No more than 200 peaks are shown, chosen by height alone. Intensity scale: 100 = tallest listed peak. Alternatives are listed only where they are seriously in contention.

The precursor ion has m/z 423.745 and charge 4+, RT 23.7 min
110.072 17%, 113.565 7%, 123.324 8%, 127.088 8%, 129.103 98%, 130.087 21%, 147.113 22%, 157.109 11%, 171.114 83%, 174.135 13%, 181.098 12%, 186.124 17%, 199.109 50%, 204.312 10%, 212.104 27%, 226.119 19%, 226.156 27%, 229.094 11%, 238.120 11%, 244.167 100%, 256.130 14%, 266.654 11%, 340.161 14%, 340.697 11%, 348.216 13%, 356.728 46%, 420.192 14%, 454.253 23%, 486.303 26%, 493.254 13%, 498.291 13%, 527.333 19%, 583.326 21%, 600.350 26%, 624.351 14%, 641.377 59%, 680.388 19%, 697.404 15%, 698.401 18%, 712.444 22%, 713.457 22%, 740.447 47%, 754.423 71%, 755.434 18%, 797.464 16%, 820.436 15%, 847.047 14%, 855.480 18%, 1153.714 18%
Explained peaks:
y1 147.11
y2 244.17
y4 486.30
y5 600.35
y6 697.40
y7 754.42
y8 855.48
y11++ 583.33
b4 527.33
b5 641.38
b6 740.45
b9++ 498.29
y1-H2O 129.10
y1-NH3 130.09
y2-H2O 226.16
y6-NH3++ 340.70
b5-NH3 624.35
PT-CO internal 171.11
PT-H2O internal 181.10
PT internal 199.11
PN internal 212.10
NN internal 229.09
PTG-H2O internal 238.12
PTG internal 256.13
Assignment: RKIENVPTGPNNKPK
Match probability: 99%
Chemical formula: C73H126N24O22 | From protein: Peptidyl-prolyl cis-trans isomerase H (PPIH, O43447) | Location: 152-166 | Taxon: Homo sapiens | Stretches of unproven order: R1-E4, N12-K13

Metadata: The sample material stems from Homo sapiens. The peptide ions were fragmented by HCD.